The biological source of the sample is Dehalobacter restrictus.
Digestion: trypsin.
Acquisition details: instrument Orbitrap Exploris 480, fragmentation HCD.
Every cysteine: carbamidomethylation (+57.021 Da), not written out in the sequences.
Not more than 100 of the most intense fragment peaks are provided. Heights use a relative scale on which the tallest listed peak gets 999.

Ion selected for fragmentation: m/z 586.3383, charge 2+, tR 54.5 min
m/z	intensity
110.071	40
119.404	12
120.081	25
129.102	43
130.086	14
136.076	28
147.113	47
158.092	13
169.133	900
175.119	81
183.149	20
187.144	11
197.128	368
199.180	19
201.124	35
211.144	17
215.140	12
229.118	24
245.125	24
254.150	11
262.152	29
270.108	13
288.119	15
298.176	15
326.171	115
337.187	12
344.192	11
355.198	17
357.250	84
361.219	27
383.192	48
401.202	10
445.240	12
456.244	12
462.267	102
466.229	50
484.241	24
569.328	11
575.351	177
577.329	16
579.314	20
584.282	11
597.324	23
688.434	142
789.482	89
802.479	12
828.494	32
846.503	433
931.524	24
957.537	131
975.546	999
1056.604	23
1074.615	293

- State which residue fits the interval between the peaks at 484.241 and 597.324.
  That is a gap of 113.083, so it matches leucine or isoleucine (L/I) (residue mass 113.084).

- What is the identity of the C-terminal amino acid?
  R, that is, arginine.

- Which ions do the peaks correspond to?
  175.119 y1+ +R; 262.152 y2+ +S; 361.219 y3+ +V; 462.267 y4+ +T; 575.351 y5+ +L; 688.434 y6+ +I; 789.482 y7+ +T; 846.503 y8+ +G; 975.546 y9+ +E; 1074.615 y10+ +V; 197.128 b2+ +PV; 326.171 b3+ +E; 383.192 b4+ +G; 484.241 b5+ +T; 597.324 b6+ +I; 158.092 y1-NH3+; 245.125 y2-NH3+; 344.192 y3-NH3+; 445.240 y4-NH3+; 828.494 y8-H2O+; 957.537 y9-H2O+; 1056.604 y10-H2O+; 466.229 b5-H2O+; 579.314 b6-H2O+; 169.133 a2+; 298.176 a3+; 355.198 a4+; 456.244 a5+; 569.328 a6+; 577.329 precursor-H2O++; 187.144 int TI-CO; 201.124 int TV; 215.140 int TI; 229.118 int VE; 270.108 int EGT-H2O; 288.119 int EGT; 401.202 int EGTI

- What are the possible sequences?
  PVEGTILTVSR
Est. probability: 0.99

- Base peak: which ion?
  The ion at m/z 975.546 is y9+, corresponding to the last 9 residues (EGTILTVSR), charge 1+.

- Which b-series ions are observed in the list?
  b2, b3, b4, b5 and b6.

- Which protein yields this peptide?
  DAK2 domain-containing protein (GQ588_05500, A0A857DFT1), residues 134 to 144.

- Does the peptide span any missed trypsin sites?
  Zero missed sites.